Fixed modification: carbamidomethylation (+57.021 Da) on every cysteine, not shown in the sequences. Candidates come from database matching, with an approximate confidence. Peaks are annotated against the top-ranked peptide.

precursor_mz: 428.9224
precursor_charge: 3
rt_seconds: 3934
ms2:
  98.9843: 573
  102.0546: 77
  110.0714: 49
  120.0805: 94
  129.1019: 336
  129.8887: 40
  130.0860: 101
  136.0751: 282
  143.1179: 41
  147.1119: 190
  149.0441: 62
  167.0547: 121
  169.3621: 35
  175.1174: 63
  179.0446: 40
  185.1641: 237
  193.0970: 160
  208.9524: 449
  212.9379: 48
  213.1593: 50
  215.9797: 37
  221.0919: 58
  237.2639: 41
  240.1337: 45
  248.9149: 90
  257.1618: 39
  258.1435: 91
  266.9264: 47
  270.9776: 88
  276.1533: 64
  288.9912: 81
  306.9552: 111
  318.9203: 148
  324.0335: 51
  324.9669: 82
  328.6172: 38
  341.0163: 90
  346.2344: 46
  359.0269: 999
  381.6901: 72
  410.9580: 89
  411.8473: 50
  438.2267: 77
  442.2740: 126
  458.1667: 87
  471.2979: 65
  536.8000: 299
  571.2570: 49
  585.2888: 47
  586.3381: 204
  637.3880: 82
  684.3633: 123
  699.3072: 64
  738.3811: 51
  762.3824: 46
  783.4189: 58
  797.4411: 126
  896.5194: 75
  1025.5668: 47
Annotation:
102.0546	immonium E
129.1019	y1-H2O+
130.0860	y1-NH3+
147.1119	y1+
185.1641	a2+
213.1593	b2+
258.1435	y2-H2O+
276.1533	y2+
536.8000	y9++
586.3381	y10++
797.4411	b7+
896.5194	b8+
Call: LVGRIEEVIEK (almost certain, 99%)
PTMs: none
Theoretical neutral mass: 1283.7449 Da
Error: +0.4 ppm
Share of listed intensity explained: 26%
Bond coverage: 6 of 10
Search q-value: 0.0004
Protein match: ATP synthase subunit beta (atpD, A0ABM5M1Y4)
Taxon: Bacillus atrophaeus
Precursor neutral mass: 1283.745 Da

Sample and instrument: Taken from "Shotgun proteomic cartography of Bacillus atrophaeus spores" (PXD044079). Organism(s): Bacillus atrophaeus ATCC 9372. Conditions of this sample: strain: ATCC 9372; material: spores; extract: SDS-PAGE single band, trypsin digest. The protease used was trypsin. Note that the instrument was Q Exactive HF.